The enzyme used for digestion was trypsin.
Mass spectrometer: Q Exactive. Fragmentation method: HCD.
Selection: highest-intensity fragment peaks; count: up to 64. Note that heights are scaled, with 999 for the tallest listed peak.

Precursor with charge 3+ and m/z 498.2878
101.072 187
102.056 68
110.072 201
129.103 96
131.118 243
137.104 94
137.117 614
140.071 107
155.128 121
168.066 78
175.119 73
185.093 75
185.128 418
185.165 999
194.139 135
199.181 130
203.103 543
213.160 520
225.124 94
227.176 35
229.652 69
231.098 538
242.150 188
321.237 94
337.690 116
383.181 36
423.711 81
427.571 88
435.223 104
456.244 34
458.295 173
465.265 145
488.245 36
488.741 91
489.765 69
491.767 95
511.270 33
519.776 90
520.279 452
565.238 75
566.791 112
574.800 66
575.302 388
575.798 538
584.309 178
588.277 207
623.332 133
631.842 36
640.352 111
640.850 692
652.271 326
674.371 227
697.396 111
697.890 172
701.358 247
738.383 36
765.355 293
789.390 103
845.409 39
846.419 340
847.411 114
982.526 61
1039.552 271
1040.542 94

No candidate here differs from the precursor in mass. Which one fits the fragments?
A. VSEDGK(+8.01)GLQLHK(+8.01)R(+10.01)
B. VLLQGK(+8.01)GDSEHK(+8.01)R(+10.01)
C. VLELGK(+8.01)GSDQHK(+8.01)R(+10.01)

Answer: B (VLLQGK(+8.01)GDSEHK(+8.01)R(+10.01)). Matching b and y ions: 5 for A, 16 for B and 8 for C.

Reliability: 0.99
Identified fragments:
101.07  imm(Q)
102.06  imm(E)
110.07  imm(H)
185.13  y1+
185.17  a2+
194.14  GK(+8.01) internal
199.18  LL-CO internal
213.16  b2+
227.18  LL internal
229.65  y3++
242.15  LQ internal
321.24  y2+
337.69  y5++
423.71  y7++
427.57  y11+++
458.30  y3+
465.27  y12+++
491.77  y8++
511.27  y9-H2O++
520.28  y9++
575.30  y10-H2O++
575.80  y10-NH3++
584.31  y10++
631.84  y11-H2O++
640.85  y11++
674.37  y5+
697.40  y12++
846.42  y7+
982.53  y8+
1039.55  y9+